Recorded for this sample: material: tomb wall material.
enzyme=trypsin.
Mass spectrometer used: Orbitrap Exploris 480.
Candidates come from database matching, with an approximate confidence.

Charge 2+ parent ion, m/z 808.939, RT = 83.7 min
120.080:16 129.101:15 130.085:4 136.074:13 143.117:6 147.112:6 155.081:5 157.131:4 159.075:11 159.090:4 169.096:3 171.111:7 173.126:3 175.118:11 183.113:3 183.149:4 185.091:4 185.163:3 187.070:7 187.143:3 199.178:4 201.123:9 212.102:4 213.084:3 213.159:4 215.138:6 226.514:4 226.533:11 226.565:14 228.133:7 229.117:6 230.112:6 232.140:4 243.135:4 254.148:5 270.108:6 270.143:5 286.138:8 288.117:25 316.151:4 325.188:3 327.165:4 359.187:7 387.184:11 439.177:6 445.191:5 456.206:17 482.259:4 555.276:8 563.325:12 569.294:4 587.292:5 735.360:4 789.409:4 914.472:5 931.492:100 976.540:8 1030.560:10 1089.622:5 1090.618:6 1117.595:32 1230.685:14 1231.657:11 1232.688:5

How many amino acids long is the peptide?
16 amino acid residues.

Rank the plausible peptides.
#1 TGEVLSVPVGDAFLGR (prob. 0.99)

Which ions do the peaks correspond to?
- y1, 175.118
- y2, 232.140
- y5, 563.325
- y9, 931.492
- y10, 1030.560
- y11, 1117.595
- y12, 1230.685
- b2, 159.075
- b3, 288.117
- b4, 387.184
- b6, 587.292
- y9-NH3, 914.472
- b3-H2O, 270.108
- b5-H2O, 482.259
- b6-H2O, 569.294
- internal LG-CO, 143.117
- internal LG, 171.111
- internal LS-CO, 173.126
- internal LS-H2O, 183.113
- internal VL-CO, 185.163
- internal GE, 187.070
- internal LS, 201.123
- internal VL, 213.159
- internal EV, 229.117
- internal PVG, 254.148
- internal GEV, 286.138
- imm(F), 120.080

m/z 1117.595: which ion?
The signal at m/z 1117.595 is annotated y11: the last 11 residues (SVPVGDAFLGR), charge 1+.